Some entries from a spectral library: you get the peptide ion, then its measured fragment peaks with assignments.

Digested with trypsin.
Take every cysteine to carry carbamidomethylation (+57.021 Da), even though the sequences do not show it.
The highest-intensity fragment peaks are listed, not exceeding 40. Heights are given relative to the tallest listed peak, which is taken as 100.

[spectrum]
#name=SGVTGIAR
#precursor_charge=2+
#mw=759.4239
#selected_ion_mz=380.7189
|mass|RA|Annotation|
|---|---|---|
|110.072|4||
|117.066|5|a2|
|120.081|3||
|129.103|11||
|130.087|4||
|136.076|4||
|141.102|3||
|143.118|4||
|145.061|12|b2|
|147.113|4||
|158.092|5|y1-NH3|
|173.129|7|VT-CO internal|
|175.119|23|y1|
|183.113|6|VT-H2O internal|
|199.108|6||
|201.124|8|VT internal|
|207.113|4||
|213.324|4||
|228.889|6||
|229.130|6|y2-NH3|
|244.129|11|b3|
|244.885|6||
|246.157|4|y2|
|262.894|5||
|270.899|5||
|286.895|4||
|308.936|5||
|328.200|4|y7-H2O^2+|
|359.240|4|y3|
|362.909|6||
|416.261|41|y4|
|473.284|5||
|500.284|3|y5-NH3|
|514.263|3||
|517.310|100|y5|
|527.292|6||
|533.307|3||
|603.348|3||
|616.382|11|y6|
|673.392|8|y7|
Reliability: almost certain, 99%